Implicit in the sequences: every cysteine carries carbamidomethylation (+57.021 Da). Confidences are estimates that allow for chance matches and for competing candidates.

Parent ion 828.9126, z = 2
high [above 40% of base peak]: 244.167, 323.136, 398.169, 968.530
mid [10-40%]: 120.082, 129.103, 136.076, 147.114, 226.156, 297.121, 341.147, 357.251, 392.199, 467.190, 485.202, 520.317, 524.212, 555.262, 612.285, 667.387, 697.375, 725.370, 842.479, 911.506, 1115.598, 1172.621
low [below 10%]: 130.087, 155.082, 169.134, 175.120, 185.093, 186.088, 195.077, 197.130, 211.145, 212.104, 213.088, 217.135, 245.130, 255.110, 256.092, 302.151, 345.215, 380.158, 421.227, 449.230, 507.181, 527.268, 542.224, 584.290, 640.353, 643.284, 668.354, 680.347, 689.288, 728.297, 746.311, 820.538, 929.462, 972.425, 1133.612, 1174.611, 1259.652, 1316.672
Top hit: [Gln->pyro-Glu]-QTQGSGFGPFFYLPK
ID confidence: almost certain, 99%
Runners-up: -
Calculated mass: 1655.7984 Da | Bonds covered: 12 of 14 | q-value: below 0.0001 | Source protein: Malate synthase (MLS, Q9LZC3) | Residues: 215-229 | Stretches of unproven order: Q1-T2, P9-F10
Assignments:
y1 +K	147.11
y2 +P	244.17
y3 +L	357.25
y4 +Y	520.32
y5 +F	667.39
y7 +PF	911.51
y8 +G	968.53
y9 +F	1115.60
y10 +G	1172.62
y11 +S	1259.65
y12 +G	1316.67
b2 +[Gln->pyro-Glu]-QT	213.09
b3 +Q	341.15
b4 +G	398.17
b5 +S	485.20
b6 +G	542.22
b7 +F	689.29
b8 +G	746.31
y1-H2O	129.10
y1-NH3	130.09
y2-H2O	226.16
b2-H2O	195.08
b3-H2O	323.14
b4-H2O	380.16
b5-H2O	467.19
b6-H2O	524.21
b8-H2O	728.30
b10-H2O	972.43
a2	185.09
internal GP	155.08
internal QG	186.09
internal LP	211.15
internal PF-CO	217.14
internal PF	245.13
internal FGP	302.15
internal PFF	392.20
internal PFFY	555.26
immonium F	120.08
immonium Y	136.08

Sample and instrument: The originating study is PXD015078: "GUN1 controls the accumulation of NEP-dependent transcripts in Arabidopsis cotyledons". Sampled organism(s): Arabidopsis thaliana. The sample: strain: Col-0; genotype: wild type; material: seedlings (cotyledons); treatment: lincomycin; time: 6 days after sowing; extract: soluble protein fraction. Digestion: trypsin. The mass spectrometer was Q Exactive.